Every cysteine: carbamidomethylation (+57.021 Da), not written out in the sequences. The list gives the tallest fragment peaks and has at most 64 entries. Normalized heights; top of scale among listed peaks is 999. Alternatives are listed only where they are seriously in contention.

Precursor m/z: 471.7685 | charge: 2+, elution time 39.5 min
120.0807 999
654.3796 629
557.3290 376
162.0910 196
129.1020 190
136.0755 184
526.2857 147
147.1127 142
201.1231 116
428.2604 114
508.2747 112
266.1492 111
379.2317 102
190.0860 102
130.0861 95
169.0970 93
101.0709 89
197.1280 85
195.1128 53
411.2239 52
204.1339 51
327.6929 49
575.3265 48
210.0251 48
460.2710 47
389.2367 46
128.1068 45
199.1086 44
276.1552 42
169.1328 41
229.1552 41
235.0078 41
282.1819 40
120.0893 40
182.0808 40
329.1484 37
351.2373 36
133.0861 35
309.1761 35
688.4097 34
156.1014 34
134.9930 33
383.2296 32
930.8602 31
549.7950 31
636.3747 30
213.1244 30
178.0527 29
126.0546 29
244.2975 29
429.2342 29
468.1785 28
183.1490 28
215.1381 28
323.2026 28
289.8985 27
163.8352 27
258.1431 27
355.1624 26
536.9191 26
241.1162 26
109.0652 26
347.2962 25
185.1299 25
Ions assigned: y1 +K 147.1127 | y2 +E 276.1552 | y3 +L 389.2367 | y4 +A 460.2710 | y5 +P 557.3290 | y6 +P 654.3796 | y6(2+) 327.6929 | b1 +(ac)-F 190.0860 | y1-H2O 129.1020 | y1-NH3 130.0861 | y2-H2O 258.1431 | y6-H2O 636.3747 | a1 162.0910 | int(PA) 169.0970 | int(VP-CO) 169.1328 | int(AL) 185.1299 | int(PP) 195.1128 | int(VP) 197.1280 | int(PPA) 266.1492 | int(PAL) 282.1819 | int(PPAL) 379.2317 | int(PALE) 411.2239 | int(PPALE) 508.2747 | imm F 120.0807
Interpretation: (ac)-FVPPALEK (prob. 99%)
Mods: acetylation on the N-terminus
Chemical formula: C46H71N9O12
Monoisotopic mass: 941.5222 Da
Mass error: +0.2 ppm
Matched intensity: 67%
From protein: NAD(P)H-hydrate epimerase (NAXE, Q8NCW5)
Residues: 262-269
Protein's organism: Homo sapiens

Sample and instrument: The sample analysed here came from Homo sapiens. Conditions of this sample: run type: fraction series; material: post-mortem brain tissue; clinical group: dementia; fraction: ERLIC fraction 05. Proteins were cut into peptides with trypsin. MS/MS fragmentation: HCD.